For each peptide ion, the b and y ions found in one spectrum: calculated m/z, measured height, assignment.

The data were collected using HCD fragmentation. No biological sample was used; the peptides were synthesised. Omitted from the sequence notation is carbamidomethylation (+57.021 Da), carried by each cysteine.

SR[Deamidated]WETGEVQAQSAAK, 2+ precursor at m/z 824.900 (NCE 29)
147.1128 6 (y1)
218.1499 10 (y2)
245.1244 72 (b2)
289.1870 8 (y3)
376.2191 28 (y4)
431.2037 26 (b3)
504.2776 17 (y5)
545.2804 3 (y11²⁺)
560.2463 8 (b4)
575.3148 33 (y6)
661.2940 3 (b5)
702.8413 22 (y13²⁺)
703.3734 47 (y7)
802.4418 39 (y8)
847.3581 2 (b7)
931.4843 19 (y9)
946.4265 2 (b8)
988.5058 86 (y10)
1089.5535 100 (y11)
1218.5961 58 (y12)
1404.6754 74 (y13)

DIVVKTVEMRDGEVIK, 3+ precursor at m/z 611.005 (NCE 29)
147.1128 23 (y1)
229.1183 44 (b2)
260.1969 8 (y2)
328.1867 35 (b3)
359.2653 6 (y3)
427.2551 3 (b4)
474.2526 38 (y8²⁺)
545.3293 9 (y5)
588.3081 3 (y10²⁺)
638.8319 37 (y11²⁺)
643.8423 6 (b11²⁺)
672.3530 6 (b12²⁺)
702.8794 83 (y12²⁺)
736.8743 25 (b13²⁺)
752.4136 100 (y13²⁺)
786.4085 35 (b14²⁺)
801.9478 82 (y14²⁺)
842.9506 10 (b15²⁺)
884.5088 3 (b8)
1276.6566 3 (y11)

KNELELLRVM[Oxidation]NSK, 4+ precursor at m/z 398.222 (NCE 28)
147.1128 18 (y1)
234.1448 5 (y2)
243.1452 7 (b2)
326.1918 6 (y8³⁺)
348.1878 7 (y3)
372.1878 72 (b3)
375.7000 9 (y6²⁺)
432.2420 81 (y7²⁺)
485.2718 36 (b4)
488.7841 100 (y8²⁺)
553.3054 35 (y9²⁺)
614.3144 11 (b5)

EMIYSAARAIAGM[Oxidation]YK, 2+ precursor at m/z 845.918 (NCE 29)
147.1128 49 (y1)
261.0904 100 (b2)
310.1761 62 (y2)
374.1744 47 (b3)
514.2330 45 (y4)
585.2701 56 (y5)
659.3347 18 (y12²⁺)
715.8766 15 (y13²⁺)
1067.5667 17 (y10)
1106.5663 50 (b10)
1154.5986 13 (y11)
1177.6034 59 (b11)
1317.6620 77 (y12)
1381.6603 17 (b13)
1430.7461 18 (y13)

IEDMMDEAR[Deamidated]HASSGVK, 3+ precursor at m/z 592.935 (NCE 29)
147.1128 9 (y1)
243.1339 49 (b2)
246.1812 2 (y2)
303.2027 4 (y3)
343.1850 4 (y7²⁺)
358.1609 25 (b3)
390.2347 5 (y4)
457.2462 5 (y9²⁺)
477.2667 10 (y5)
521.7675 8 (y10²⁺)
548.3038 14 (y6)
579.2809 19 (y11²⁺)
644.8011 30 (y12²⁺)
685.3628 73 (y7)
710.3214 22 (y13²⁺)
767.8348 100 (y14²⁺)
832.3561 60 (y15²⁺)
842.4479 6 (y8)
913.4850 9 (y9)
1042.5276 5 (y10)
1157.5546 7 (y11)
1288.5950 2 (y12)

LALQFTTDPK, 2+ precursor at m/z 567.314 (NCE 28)
147.1128 6 (y1)
185.1284 54 (b2)
244.1656 100 (y2)
298.2125 12 (b3)
359.1925 4 (y3)
418.7111 5 (y7²⁺)
426.2711 9 (b4)
460.2402 9 (y4)
475.2531 17 (y8²⁺)
561.2878 21 (y5)
573.3395 5 (b5)
674.3872 3 (b6)
708.3563 75 (y6)
836.4149 46 (y7)
890.4618 7 (b8)
949.4989 52 (y8)
1020.5360 23 (y9)

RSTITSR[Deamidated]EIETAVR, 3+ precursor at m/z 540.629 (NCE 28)
175.1190 10 (y1)
274.1874 8 (y2)
280.1635 4 (b5²⁺)
344.7030 7 (y6²⁺)
345.1881 2 (b3)
345.2245 14 (y3)
402.2221 3 (b7²⁺)
409.2243 1 (y7²⁺)
446.2722 52 (y4)
466.7434 4 (b8²⁺)
559.3198 31 (b5)
575.3148 100 (y5)
646.3519 23 (b6)
688.3988 57 (y6)
803.4370 9 (b7)
817.4414 45 (y7)
932.4796 25 (b8)
1045.5636 2 (b9)

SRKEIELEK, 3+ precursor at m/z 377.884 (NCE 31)
147.1128 71 (y1)
186.6213 3 (b3²⁺)
244.1404 34 (b2)
251.1426 47 (b4²⁺)
276.1554 44 (y2)
307.6847 20 (b5²⁺)
316.1867 3 (y5²⁺)
372.2354 49 (b3)
389.2395 47 (y3)
428.7480 16 (b7²⁺)
493.2693 6 (b8²⁺)
501.2780 100 (b4)
518.2820 51 (y4)
614.3621 18 (b5)
631.3661 14 (y5)
743.4046 50 (b6)
760.4087 3 (y6)
856.4887 7 (b7)

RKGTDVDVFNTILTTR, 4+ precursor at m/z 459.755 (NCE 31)
175.1190 8 (y1)
245.6528 2 (y4²⁺)
276.1666 4 (y2)
279.6534 3 (b5²⁺)
329.1876 3 (b6²⁺)
377.2143 28 (y3)
386.7010 16 (b7²⁺)
411.8789 2 (b11³⁺)
436.2352 20 (b8²⁺)
487.2683 3 (b13³⁺)
490.2984 100 (y4)
509.7694 7 (b9²⁺)
558.2994 6 (b5)
566.7909 11 (b10²⁺)
603.3824 11 (y5)
617.3148 5 (b11²⁺)
657.3679 4 (b6)
704.4301 5 (y6)
772.3948 16 (b7)
818.4730 1 (y7)
871.4632 13 (b8)
1018.5316 6 (b9)
1132.5746 1 (b10)

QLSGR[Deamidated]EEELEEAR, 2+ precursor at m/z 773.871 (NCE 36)
175.1190 23 (y1)
242.1499 23 (b2)
246.1561 52 (y2)
329.1819 8 (b3)
375.1987 31 (y3)
386.2034 2 (b4)
504.2412 34 (y4)
617.3253 41 (y5)
746.3679 45 (y6)
875.4105 62 (y7)
1004.4531 100 (y8)
1218.5597 3 (y10)
1305.5917 8 (y11)

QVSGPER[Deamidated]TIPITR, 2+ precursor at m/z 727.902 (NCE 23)
175.1190 4 (y1)
228.1343 21 (b2)
276.1666 7 (y2)
315.1663 8 (b3)
372.1878 3 (b4)
389.2507 2 (y3)
486.3035 100 (y4)
542.3115 12 (y9²⁺)
570.8222 10 (y10²⁺)
598.2831 2 (b6)
599.3875 11 (y5)
614.3383 32 (y11²⁺)
663.8724 4 (y12²⁺)
700.4352 25 (y6)
755.3682 2 (b7)
856.4159 1 (b8)
857.5203 6 (y7)
969.5000 11 (b9)
986.5629 1 (y8)
1083.6157 8 (y9)
1140.6372 10 (y10)
1179.6368 1 (b11)
1227.6692 27 (y11)

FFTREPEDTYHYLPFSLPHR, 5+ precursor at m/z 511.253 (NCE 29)
175.1190 11 (y1)
205.1190 28 (y3²⁺)
261.6610 2 (y4²⁺)
295.1441 5 (b2)
312.1779 9 (y2)
409.2306 100 (y3)
427.2376 10 (y7²⁺)
522.3147 6 (y4)
529.5685 5 (b12³⁺)
567.2632 4 (b13³⁺)
609.3467 17 (y5)
633.8408 1 (y10²⁺)
681.3355 2 (b5)
712.3175 11 (b11²⁺)
756.4152 4 (y6)
793.8492 15 (b12²⁺)
850.3912 31 (b13²⁺)
853.4679 5 (y7)
898.9175 5 (b14²⁺)
972.4518 5 (b15²⁺)
1286.5688 2 (b10)

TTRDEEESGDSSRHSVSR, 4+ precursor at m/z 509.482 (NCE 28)
203.1026 11 (b2)
363.1795 7 (y10³⁺)
366.6616 2 (b6²⁺)
392.1902 18 (y11³⁺)
414.7254 2 (y7²⁺)
435.2044 2 (y12³⁺)
448.2514 3 (y4)
458.2414 18 (y8²⁺)
515.7549 13 (y9²⁺)
544.2656 56 (y10²⁺)
559.5751 12 (y15³⁺)
587.7816 100 (y11²⁺)
603.2733 9 (b5)
652.3029 58 (y12²⁺)
716.8242 17 (y13²⁺)
732.3159 3 (b6)
781.3455 7 (y14²⁺)
838.8589 2 (y15²⁺)

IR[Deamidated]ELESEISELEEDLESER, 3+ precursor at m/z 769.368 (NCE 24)
175.1190 4 (y1)
304.1616 7 (y2)
391.1936 52 (y3)
400.2191 6 (b3)
429.7138 5 (b7²⁺)
486.2558 46 (b8²⁺)
520.2361 34 (y4)
529.7719 23 (b9²⁺)
560.2618 25 (y9²⁺)
633.3203 24 (y5)
642.3457 9 (b5)
650.8352 10 (b11²⁺)
668.2991 7 (y11²⁺)
715.3565 19 (b12²⁺)
724.8412 5 (y12²⁺)
748.3472 48 (y6)
858.4203 42 (b7)
877.3898 72 (y7)
971.5044 33 (b8)
1006.4324 100 (y8)
1119.5165 34 (y9)
1187.5790 29 (b10)
1335.5911 16 (y11)